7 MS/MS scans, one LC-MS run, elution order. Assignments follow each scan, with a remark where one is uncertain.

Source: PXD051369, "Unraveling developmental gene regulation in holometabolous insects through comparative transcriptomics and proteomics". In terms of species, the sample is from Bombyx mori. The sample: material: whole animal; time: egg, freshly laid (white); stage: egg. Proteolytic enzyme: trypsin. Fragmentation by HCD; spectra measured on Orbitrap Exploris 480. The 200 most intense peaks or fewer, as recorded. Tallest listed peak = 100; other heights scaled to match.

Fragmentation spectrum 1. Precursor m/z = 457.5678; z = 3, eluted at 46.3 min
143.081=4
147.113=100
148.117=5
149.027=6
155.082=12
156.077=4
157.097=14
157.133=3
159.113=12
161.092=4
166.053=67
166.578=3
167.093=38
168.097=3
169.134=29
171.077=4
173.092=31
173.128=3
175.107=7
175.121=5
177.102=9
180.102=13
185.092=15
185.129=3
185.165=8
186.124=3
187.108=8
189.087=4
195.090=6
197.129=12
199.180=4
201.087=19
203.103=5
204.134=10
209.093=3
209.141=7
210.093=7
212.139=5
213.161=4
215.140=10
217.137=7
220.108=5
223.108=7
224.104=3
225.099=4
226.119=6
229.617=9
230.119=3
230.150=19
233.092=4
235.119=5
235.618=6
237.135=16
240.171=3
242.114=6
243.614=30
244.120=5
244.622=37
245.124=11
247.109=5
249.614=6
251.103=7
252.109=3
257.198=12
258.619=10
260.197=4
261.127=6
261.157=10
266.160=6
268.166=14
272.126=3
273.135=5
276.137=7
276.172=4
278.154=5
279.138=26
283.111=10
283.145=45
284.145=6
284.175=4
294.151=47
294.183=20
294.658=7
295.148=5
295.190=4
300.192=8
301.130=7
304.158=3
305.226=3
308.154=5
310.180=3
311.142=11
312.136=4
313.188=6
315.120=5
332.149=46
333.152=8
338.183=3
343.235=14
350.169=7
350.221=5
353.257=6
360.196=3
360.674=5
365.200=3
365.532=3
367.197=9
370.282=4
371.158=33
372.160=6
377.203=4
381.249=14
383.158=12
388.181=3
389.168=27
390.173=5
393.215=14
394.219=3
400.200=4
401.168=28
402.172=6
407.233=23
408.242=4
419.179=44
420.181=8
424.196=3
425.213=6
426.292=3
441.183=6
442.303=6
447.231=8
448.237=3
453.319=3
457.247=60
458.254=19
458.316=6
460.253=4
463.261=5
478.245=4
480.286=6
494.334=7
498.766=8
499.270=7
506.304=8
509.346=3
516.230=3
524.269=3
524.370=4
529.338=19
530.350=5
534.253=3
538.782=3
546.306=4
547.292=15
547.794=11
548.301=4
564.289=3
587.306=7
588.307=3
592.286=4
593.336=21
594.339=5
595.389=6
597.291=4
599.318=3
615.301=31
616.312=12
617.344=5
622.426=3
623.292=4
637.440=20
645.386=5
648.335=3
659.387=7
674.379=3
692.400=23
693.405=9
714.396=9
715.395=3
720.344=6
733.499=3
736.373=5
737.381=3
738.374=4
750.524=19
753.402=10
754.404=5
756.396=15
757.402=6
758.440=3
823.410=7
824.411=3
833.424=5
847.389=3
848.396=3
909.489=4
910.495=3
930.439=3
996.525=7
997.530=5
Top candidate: H[Carbamidomethyl]HSPVYSVIM[Oxidation]K
Reliability: outside chance, 35%
Other candidates: HH[Carbamidomethyl]SPVYSVIM[Oxidation]K [outside chance, 35%]; [Carbamidomethyl]-HHSPVYSVIM[Oxidation]K [outside chance, 20%]
From protein: Egg-specific protein (693022, Q17219)
Fragment matches (first sequence): [(147.113, "y1"), (148.117, "y1 iso1"), (166.578, "b2(2+)"), (167.093, "a1"), (168.097, "a1 iso1"), (201.087, "b3-18(2+)"), (210.093, "b3(2+)"), (230.150, "y2-64"), (249.614, "b4-18(2+)"), (258.619, "b4(2+)"), (276.137, "y2-18"), (294.151, "y2"), (300.192, "internal SVI"), (308.154, "b5(2+)"), (332.149, "b2"), (333.152, "b2 iso1"), (343.235, "y3-64"), (350.169, "internal VYS"), (360.196, "internal VIM[Oxidation]"), (401.168, "b3-18"), (402.172, "b3-18 iso1"), (407.233, "y3"), (419.179, "b3"), (420.181, "b3 iso1"), (424.196, "b7-18(2+)"), (442.303, "y4-64"), (447.231, "internal SVIM[Oxidation]"), (448.237, "internal SVIM[Oxidation] iso1"), (506.304, "y4"), (516.230, "b4"), (529.338, "y5-64"), (587.306, "a5"), (588.307, "a5 iso1"), (593.336, "y5"), (594.339, "y5 iso1"), (597.291, "b5-18"), (615.301, "b5"), (692.400, "y6-64"), (693.405, "y6-64 iso1"), (756.396, "y6"), (757.402, "y6 iso1"), (847.389, "b7-18"), (848.396, "b7-18 iso1")]

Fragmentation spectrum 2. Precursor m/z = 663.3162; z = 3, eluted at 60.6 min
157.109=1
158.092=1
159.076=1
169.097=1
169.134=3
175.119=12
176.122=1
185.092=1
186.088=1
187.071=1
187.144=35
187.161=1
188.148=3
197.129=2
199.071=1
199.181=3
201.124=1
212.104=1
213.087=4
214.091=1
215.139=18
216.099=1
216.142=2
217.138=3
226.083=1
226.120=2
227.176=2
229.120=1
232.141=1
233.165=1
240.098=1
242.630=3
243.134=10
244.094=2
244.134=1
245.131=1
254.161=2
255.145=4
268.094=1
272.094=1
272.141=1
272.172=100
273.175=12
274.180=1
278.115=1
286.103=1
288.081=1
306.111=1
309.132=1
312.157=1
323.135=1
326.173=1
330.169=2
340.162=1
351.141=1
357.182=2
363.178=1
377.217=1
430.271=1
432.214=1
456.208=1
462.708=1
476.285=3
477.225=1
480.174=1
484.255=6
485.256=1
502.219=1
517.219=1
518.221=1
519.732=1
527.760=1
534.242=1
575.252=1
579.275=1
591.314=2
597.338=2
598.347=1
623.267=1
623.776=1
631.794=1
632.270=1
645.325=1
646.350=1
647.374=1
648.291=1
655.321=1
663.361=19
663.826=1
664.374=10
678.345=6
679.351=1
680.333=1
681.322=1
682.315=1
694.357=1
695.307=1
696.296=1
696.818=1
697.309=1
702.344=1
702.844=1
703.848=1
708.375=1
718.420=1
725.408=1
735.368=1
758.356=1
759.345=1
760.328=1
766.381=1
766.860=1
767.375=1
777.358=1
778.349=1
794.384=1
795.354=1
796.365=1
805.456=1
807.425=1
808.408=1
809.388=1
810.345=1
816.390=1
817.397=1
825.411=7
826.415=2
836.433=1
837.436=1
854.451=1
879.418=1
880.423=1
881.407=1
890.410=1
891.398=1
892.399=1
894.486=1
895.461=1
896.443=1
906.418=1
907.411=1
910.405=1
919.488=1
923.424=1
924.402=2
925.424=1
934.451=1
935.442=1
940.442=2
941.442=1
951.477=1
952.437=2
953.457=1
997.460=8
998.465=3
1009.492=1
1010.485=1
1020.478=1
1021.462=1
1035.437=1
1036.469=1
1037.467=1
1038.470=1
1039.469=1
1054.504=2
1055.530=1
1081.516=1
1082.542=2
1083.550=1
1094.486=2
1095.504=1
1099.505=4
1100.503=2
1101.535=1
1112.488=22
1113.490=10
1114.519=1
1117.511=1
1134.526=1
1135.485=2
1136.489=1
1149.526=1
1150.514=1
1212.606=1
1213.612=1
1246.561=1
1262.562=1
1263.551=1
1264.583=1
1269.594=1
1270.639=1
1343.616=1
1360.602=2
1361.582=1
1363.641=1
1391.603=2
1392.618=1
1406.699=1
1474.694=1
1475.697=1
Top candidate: LENPQHGNFN[Ammonia-loss]EQLPDPR
Reliability: favoured, 70%
Other candidates: something else [outside chance, 30%]
Fragment matches: [(157.109, "y1-18"), (158.092, "y1-17"), (175.119, "y1"), (176.122, "y1 iso1"), (185.092, "internal PD-28"), (212.104, "internal NP"), (213.087, "internal PD"), (214.091, "internal PD iso1"), (215.139, "a2"), (216.099, "internal EN-28"), (216.142, "a2 iso1"), (226.083, "internal EN-18"), (226.120, "internal PQ"), (242.630, "y4(2+)"), (243.134, "b2"), (244.094, "internal EN"), (254.161, "y2-18"), (255.145, "y2-17"), (272.172, "y2"), (273.175, "y2 iso1"), (274.180, "y2 iso2"), (309.132, "internal HGN"), (326.173, "internal LPD"), (340.162, "internal NPQ"), (357.182, "b3"), (363.178, "internal PQH"), (477.225, "internal NPQH"), (484.255, "y4"), (485.256, "y4 iso1"), (534.242, "internal PQHGN"), (597.338, "y5"), (598.347, "y5 iso1"), (623.267, "b11-18(2+)"), (632.270, "b11(2+)"), (695.307, "y12-17(2+)"), (696.296, "b12(2+)"), (708.375, "y6-17"), (725.408, "y6"), (758.356, "b7-18"), (759.345, "b7-17"), (816.390, "y14(2+)"), (836.433, "y7-18"), (837.436, "y7-18 iso1"), (854.451, "y7"), (890.410, "b8"), (907.411, "b16(2+)"), (1009.492, "a9"), (1037.467, "b9"), (1038.470, "b9 iso1"), (1039.469, "b9 iso2"), (1081.516, "y9-17"), (1263.551, "b11"), (1269.594, "y11"), (1391.603, "b12"), (1392.618, "b12 iso1")]

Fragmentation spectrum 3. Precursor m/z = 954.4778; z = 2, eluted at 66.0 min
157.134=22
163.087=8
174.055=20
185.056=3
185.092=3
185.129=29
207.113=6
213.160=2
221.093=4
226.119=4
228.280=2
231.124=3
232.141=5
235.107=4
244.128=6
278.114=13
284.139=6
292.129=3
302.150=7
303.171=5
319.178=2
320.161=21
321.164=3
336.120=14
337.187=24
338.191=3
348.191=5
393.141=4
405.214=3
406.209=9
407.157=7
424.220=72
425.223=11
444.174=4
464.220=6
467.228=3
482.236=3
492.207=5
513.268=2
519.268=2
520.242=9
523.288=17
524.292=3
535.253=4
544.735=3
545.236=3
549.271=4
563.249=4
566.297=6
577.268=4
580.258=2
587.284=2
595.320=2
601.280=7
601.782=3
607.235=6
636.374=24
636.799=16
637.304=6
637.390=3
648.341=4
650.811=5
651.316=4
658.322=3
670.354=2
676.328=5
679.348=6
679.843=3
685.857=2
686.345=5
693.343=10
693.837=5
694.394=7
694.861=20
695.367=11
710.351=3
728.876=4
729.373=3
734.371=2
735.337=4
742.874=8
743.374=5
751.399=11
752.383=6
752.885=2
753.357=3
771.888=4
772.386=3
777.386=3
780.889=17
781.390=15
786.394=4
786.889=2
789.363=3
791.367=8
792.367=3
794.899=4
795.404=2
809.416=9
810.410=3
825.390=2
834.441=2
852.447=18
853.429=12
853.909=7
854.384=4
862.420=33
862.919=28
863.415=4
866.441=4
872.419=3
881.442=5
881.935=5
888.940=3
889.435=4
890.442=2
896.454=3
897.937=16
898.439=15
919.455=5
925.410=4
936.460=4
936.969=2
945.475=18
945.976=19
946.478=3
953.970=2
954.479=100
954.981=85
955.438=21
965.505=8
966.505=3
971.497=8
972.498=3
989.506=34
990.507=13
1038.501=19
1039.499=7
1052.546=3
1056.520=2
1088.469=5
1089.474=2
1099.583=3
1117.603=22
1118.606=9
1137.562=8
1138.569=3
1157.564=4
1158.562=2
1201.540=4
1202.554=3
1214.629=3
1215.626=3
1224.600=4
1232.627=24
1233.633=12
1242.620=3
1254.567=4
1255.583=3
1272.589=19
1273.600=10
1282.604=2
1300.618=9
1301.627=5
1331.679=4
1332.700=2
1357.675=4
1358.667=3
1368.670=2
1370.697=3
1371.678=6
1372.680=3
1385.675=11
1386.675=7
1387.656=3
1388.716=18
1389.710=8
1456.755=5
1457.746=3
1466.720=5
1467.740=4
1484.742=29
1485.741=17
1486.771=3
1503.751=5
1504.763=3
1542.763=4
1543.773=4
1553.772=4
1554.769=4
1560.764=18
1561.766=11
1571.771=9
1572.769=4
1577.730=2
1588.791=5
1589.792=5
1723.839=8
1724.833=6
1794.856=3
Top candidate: IAYGDGVDKHTDLVSW[Trp->Kynurenin]K
Reliability: probable, 90%
Calculated mass: 1906.9425 Da | Intensity explained: 77% | Cleavages seen: 15 of 16 | From protein: Low molecular mass lipoprotein PBMHP-12 (P09335) | Order not fixed by the main ion series: W16-K17
Fragment matches: [(157.134, "a2"), (185.129, "b2"), (207.113, "internal AY-28"), (213.160, "internal LV"), (221.093, "internal YG"), (235.107, "internal AY"), (244.128, "internal DK"), (278.114, "internal SW[Trp->Kynurenin]"), (292.129, "internal AYG"), (319.178, "y2-18"), (320.161, "y2-17"), (321.164, "y2-17 iso1"), (336.120, "internal YGD"), (337.187, "y2"), (338.191, "y2 iso1"), (348.191, "b3"), (393.141, "internal YGDG"), (405.214, "b4"), (406.209, "y3-18"), (407.157, "internal AYGD"), (424.220, "y3"), (425.223, "y3 iso1"), (467.228, "internal HTDL"), (482.236, "internal DKHT"), (520.242, "b5"), (523.288, "y4"), (524.292, "y4 iso1"), (549.271, "a6"), (577.268, "b6"), (636.374, "y5"), (636.799, "b12(2+)"), (637.304, "b12(2+) iso1"), (648.341, "a7"), (658.322, "b7-18"), (676.328, "b7"), (685.857, "y12-18(2+)"), (686.345, "y12-17(2+)"), (693.343, "b13(2+)"), (694.861, "y12(2+)"), (695.367, "y12(2+) iso1"), (734.371, "y6-17"), (742.874, "b14(2+)"), (743.374, "b14(2+) iso1"), (751.399, "y6"), (752.383, "y13(2+)"), (752.885, "y13(2+) iso1"), (771.888, "y14-18(2+)"), (772.386, "y14-18(2+) iso1"), (777.386, "b15-18(2+)"), (780.889, "y14(2+)"), (781.390, "y14(2+) iso1"), (786.394, "b15(2+)"), (786.889, "b15(2+) iso1"), (791.367, "b8"), (792.367, "b8 iso1"), (834.441, "y7-18"), (852.447, "y7"), (853.909, "y15-17(2+)"), (862.420, "y15(2+)"), (862.919, "y15(2+) iso1"), (863.415, "y15(2+) iso2"), (872.419, "b16-18(2+)"), (888.940, "y16-18(2+)"), (889.435, "y16-17(2+)"), (897.937, "y16(2+)"), (898.439, "y16(2+) iso1"), (919.455, "b9"), (945.475, "parent-18(2+)"), (945.976, "parent-18(2+) iso1"), (946.478, "parent-18(2+) iso2"), (954.479, "parent(2+)"), (954.981, "parent(2+) iso1"), (971.497, "y8-18"), (972.498, "y8-18 iso1"), (989.506, "y8"), (990.507, "y8 iso1"), (1038.501, "b10-18"), (1039.499, "b10-18 iso1"), (1056.520, "b10"), (1099.583, "y9-18"), (1117.603, "y9"), (1118.606, "y9 iso1"), (1157.564, "b11"), (1158.562, "b11 iso1"), (1214.629, "y10-18"), (1215.626, "y10-18 iso1"), (1232.627, "y10"), (1233.633, "y10 iso1"), (1254.567, "b12-18"), (1272.589, "b12"), (1273.600, "b12 iso1"), (1357.675, "a13"), (1358.667, "a13 iso1"), (1370.697, "y12-18"), (1371.678, "y12-17"), (1372.680, "y12-17 iso1"), (1385.675, "b13"), (1386.675, "b13 iso1"), (1388.716, "y12"), (1389.710, "y12 iso1"), (1456.755, "a14"), (1457.746, "a14 iso1"), (1466.720, "b14-18"), (1484.742, "b14"), (1485.741, "b14 iso1"), (1503.751, "y13"), (1504.763, "y13 iso1"), (1542.763, "y14-18"), (1543.773, "a15"), (1553.772, "b15-18"), (1554.769, "b15-18 iso1"), (1560.764, "y14"), (1561.766, "y14 iso1"), (1571.771, "b15"), (1572.769, "b15 iso1"), (1723.839, "y15"), (1724.833, "y15 iso1"), (1794.856, "y16")]

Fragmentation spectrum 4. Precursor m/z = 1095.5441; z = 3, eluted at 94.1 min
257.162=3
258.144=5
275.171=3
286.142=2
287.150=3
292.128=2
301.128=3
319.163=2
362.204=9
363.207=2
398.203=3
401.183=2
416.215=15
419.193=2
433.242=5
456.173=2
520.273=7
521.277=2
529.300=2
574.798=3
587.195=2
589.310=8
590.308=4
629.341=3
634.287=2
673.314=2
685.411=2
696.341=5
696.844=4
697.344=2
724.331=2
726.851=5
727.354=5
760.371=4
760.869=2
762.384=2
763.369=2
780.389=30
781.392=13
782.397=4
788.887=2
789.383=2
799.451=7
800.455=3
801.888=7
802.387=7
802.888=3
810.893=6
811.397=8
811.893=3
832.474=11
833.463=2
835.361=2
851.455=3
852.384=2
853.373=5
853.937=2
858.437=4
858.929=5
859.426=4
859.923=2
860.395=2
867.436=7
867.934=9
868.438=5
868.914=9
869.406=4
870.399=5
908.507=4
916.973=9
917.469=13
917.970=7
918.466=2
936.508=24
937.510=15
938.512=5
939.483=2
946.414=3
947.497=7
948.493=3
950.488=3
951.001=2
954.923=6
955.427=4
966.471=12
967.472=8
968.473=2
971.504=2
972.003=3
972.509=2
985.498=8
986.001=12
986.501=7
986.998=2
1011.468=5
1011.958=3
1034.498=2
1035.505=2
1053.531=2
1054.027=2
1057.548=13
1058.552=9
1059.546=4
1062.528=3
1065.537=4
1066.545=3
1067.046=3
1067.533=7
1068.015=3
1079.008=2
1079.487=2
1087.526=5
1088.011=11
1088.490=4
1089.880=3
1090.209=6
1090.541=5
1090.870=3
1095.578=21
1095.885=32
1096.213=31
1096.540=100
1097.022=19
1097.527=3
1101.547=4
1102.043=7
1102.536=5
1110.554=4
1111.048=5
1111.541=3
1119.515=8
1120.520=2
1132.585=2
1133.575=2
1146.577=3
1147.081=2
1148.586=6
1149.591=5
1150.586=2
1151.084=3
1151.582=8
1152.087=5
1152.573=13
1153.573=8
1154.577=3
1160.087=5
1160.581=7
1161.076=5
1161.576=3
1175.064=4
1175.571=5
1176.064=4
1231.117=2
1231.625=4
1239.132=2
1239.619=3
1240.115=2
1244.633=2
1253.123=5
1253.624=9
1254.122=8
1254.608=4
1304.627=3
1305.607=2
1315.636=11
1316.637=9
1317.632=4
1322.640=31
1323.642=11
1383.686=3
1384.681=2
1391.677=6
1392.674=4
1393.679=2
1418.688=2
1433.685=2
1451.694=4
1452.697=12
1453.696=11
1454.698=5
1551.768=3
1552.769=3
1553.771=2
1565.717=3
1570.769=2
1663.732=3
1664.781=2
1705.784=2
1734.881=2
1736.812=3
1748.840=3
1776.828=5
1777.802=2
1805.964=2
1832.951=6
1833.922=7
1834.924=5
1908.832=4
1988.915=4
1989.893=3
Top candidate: FRVE[Carbamidomethyl]PLHPDQDQTLVHYSVWPYSASQK
Reliability: uncertain, 55%
Other candidates: something else [uncertain, 45%]
Fragment matches: [(257.162, "y2-18"), (258.144, "y2-17"), (275.171, "y2"), (286.142, "internal VE[Carbamidomethyl]"), (287.150, "b2-17"), (362.204, "y3"), (363.207, "y3 iso1"), (416.215, "y4-17"), (419.193, "internal PYSA"), (433.242, "y4"), (456.173, "internal PDQD"), (520.273, "y5"), (521.277, "y5 iso1"), (574.798, "b9(2+)"), (589.310, "b4"), (634.287, "internal PYSASQ"), (696.341, "b11(2+)"), (696.844, "b11(2+) iso1"), (697.344, "b11(2+) iso2"), (726.851, "y12(2+)"), (727.354, "y12(2+) iso1"), (760.371, "b12(2+)"), (760.869, "b12(2+) iso1"), (762.384, "y7-18"), (763.369, "y7-17"), (780.389, "y7"), (781.392, "y7 iso1"), (782.397, "y7 iso2"), (799.451, "b6"), (800.455, "b6 iso1"), (801.888, "b13-18(2+)"), (802.387, "b13-17(2+)"), (802.888, "b13-17(2+) iso1"), (810.893, "b13(2+)"), (811.397, "b13(2+) iso1"), (811.893, "b13(2+) iso2"), (858.437, "b14-18(2+)"), (858.929, "b14-17(2+)"), (859.426, "b14-17(2+) iso1"), (859.923, "b14-17(2+) iso2"), (867.436, "b14(2+)"), (867.934, "b14(2+) iso1"), (868.438, "b14(2+) iso2"), (908.507, "a7"), (916.973, "b15(2+)"), (917.469, "b15(2+) iso1"), (917.970, "b15(2+) iso2"), (918.466, "b15(2+) iso3"), (936.508, "b7"), (937.510, "b7 iso1"), (938.512, "b7 iso2"), (966.471, "y8"), (967.472, "y8 iso1"), (968.473, "y8 iso2"), (985.498, "b16(2+)"), (986.001, "b16(2+) iso1"), (986.501, "b16(2+) iso2"), (986.998, "b16(2+) iso3"), (1065.537, "y9"), (1066.545, "y9 iso1"), (1089.880, "parent-17(3+)"), (1090.209, "parent-17(3+) iso1"), (1090.541, "parent-17(3+) iso2"), (1090.870, "parent-17(3+) iso3"), (1101.547, "b18-18(2+)"), (1102.043, "b18-17(2+)"), (1102.536, "b18-17(2+) iso1"), (1110.554, "b18(2+)"), (1111.048, "b18(2+) iso1"), (1111.541, "b18(2+) iso2"), (1148.586, "b9"), (1149.591, "b9 iso1"), (1150.586, "b9 iso2"), (1152.573, "y10"), (1153.573, "y10 iso1"), (1154.577, "y10 iso2"), (1160.087, "b19(2+)"), (1160.581, "b19(2+) iso1"), (1161.076, "b19(2+) iso2"), (1161.576, "b19(2+) iso3"), (1175.064, "y20(2+)"), (1175.571, "y20(2+) iso1"), (1176.064, "y20(2+) iso2"), (1253.123, "b20(2+)"), (1253.624, "b20(2+) iso1"), (1254.122, "b20(2+) iso2"), (1315.636, "y11"), (1316.637, "y11 iso1"), (1317.632, "y11 iso2"), (1391.677, "b11"), (1392.674, "b11 iso1"), (1393.679, "b11 iso2"), (1452.697, "y12"), (1453.696, "y12 iso1"), (1454.698, "y12 iso2"), (1551.768, "y13"), (1552.769, "y13 iso1"), (1553.771, "y13 iso2"), (1832.951, "b15")]

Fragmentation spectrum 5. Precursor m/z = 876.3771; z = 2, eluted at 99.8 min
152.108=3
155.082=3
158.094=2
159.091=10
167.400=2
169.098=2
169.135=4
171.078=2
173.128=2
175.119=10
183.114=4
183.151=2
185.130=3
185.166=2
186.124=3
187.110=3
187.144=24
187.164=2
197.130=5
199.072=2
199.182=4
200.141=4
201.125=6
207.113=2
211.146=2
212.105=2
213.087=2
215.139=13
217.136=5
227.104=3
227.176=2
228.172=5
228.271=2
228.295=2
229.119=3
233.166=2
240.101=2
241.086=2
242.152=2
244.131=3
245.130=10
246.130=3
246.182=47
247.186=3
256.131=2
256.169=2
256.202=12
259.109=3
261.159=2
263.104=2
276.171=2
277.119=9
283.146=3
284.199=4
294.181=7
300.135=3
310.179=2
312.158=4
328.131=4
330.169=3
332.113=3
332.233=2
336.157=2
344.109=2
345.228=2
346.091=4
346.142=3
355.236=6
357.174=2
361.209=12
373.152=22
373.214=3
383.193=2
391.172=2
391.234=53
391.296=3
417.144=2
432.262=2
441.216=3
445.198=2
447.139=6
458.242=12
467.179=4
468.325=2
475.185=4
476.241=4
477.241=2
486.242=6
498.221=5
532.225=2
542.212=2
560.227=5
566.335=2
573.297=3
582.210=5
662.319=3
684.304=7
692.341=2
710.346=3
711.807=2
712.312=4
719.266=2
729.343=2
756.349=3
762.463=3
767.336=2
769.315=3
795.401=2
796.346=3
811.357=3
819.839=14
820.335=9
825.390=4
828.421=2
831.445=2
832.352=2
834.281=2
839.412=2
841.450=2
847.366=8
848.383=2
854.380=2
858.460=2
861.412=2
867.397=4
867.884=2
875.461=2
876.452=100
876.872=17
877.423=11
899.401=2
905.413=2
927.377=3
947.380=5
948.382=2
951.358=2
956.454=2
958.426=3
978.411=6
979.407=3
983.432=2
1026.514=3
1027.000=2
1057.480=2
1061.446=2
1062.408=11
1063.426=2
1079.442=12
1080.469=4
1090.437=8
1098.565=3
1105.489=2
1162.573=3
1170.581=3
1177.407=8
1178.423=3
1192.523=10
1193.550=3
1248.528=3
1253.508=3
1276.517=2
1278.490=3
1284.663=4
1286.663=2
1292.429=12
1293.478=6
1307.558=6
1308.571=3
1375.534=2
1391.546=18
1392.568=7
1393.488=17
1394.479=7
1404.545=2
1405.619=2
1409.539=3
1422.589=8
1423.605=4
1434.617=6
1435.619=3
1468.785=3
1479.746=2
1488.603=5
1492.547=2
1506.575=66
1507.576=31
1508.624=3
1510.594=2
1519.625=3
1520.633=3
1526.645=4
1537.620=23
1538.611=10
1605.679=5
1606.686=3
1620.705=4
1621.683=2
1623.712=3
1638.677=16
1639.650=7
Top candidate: no reliable match

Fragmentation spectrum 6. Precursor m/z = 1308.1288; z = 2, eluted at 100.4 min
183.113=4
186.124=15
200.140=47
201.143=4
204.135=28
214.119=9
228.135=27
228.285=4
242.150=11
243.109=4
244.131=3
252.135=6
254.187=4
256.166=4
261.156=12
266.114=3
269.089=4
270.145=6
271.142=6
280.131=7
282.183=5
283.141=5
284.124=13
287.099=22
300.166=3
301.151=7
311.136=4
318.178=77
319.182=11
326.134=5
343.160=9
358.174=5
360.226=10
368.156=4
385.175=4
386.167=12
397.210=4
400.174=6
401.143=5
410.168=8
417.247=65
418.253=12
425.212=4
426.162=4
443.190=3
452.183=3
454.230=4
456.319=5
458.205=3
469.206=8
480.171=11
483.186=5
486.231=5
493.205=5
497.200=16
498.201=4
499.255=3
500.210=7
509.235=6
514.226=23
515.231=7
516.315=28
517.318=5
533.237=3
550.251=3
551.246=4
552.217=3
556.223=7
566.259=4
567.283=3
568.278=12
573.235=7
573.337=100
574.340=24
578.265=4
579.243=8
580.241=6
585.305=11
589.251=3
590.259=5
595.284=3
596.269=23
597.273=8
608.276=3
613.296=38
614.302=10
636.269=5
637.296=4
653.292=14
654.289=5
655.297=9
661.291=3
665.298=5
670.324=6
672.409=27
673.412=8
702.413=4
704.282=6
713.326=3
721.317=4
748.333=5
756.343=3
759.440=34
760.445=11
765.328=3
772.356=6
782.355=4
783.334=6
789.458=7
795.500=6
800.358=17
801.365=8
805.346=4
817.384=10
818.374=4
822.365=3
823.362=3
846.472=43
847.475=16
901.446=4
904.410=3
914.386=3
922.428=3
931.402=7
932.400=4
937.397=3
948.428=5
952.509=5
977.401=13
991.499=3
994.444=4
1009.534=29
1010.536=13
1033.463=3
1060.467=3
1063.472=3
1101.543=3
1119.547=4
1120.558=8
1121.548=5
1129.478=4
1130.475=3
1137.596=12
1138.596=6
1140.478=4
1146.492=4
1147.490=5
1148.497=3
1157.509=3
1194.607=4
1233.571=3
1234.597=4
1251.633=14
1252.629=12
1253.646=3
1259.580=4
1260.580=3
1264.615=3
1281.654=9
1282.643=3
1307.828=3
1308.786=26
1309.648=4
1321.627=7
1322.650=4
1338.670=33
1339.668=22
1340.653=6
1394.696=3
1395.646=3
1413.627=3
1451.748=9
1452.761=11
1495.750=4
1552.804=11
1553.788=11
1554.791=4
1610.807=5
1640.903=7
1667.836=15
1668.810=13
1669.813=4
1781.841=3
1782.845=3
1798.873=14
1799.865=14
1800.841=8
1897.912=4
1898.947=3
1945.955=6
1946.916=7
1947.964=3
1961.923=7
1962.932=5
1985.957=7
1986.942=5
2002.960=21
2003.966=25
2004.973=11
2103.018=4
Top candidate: none found

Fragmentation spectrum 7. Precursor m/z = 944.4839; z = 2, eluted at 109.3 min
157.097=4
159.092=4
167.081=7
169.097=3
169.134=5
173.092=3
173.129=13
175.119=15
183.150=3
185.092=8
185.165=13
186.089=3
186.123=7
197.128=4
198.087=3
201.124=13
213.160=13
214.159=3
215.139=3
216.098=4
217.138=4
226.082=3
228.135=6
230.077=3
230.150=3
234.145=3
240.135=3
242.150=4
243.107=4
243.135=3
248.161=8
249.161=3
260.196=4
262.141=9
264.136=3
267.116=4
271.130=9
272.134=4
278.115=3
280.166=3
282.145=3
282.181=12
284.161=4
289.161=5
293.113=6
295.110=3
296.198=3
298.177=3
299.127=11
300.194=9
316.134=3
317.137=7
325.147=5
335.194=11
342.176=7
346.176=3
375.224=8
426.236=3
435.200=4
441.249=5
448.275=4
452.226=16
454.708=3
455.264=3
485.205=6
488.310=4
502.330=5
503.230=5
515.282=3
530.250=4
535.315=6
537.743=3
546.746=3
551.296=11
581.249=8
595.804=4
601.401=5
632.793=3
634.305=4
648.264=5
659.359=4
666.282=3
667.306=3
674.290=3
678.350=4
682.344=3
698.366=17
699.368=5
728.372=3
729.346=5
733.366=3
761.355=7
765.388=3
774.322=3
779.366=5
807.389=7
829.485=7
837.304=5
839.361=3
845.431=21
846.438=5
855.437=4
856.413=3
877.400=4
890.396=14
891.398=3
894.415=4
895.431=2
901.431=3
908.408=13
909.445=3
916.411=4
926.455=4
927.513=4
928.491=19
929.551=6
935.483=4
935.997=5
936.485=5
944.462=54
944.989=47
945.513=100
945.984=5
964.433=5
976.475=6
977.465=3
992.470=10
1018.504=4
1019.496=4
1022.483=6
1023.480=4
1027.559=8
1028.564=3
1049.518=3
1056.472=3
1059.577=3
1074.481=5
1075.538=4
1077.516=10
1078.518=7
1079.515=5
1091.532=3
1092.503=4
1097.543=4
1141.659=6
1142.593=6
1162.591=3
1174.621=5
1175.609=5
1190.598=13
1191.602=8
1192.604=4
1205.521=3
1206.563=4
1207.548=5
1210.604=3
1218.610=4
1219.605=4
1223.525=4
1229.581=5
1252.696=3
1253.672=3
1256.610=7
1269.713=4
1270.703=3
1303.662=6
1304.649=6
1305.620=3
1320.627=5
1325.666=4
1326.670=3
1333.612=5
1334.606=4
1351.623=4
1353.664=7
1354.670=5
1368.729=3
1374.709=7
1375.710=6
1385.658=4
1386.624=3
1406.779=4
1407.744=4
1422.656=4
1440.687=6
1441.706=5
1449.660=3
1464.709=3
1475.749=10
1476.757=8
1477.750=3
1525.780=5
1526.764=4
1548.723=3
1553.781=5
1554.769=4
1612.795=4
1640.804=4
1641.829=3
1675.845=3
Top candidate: AEAMRPAQSILYSLSTK with a sodium ion in place of a proton (+21.982 Da) (unlocalised)
Reliability: probable, 90%
From protein: Vitellogenin (A0A8R2M827)
Fragment matches: [(230.150, "y2-18"), (248.161, "y2"), (335.194, "y3"), (448.275, "y4"), (530.250, "b10-18(2+)"), (535.315, "y5"), (581.249, "b5"), (595.804, "b11(2+)"), (698.366, "y6"), (699.368, "y6 iso1"), (877.400, "b8"), (935.483, "parent-18(2+)"), (964.433, "b9"), (1049.518, "a10"), (1077.516, "b10"), (1078.518, "b10 iso1"), (1079.515, "b10 iso2"), (1190.598, "b11"), (1191.602, "b11 iso1"), (1192.604, "b11 iso2"), (1325.666, "a12"), (1326.670, "a12 iso1"), (1353.664, "b12"), (1354.670, "b12 iso1"), (1440.687, "b13"), (1525.780, "a14"), (1553.781, "b14"), (1640.804, "b15")]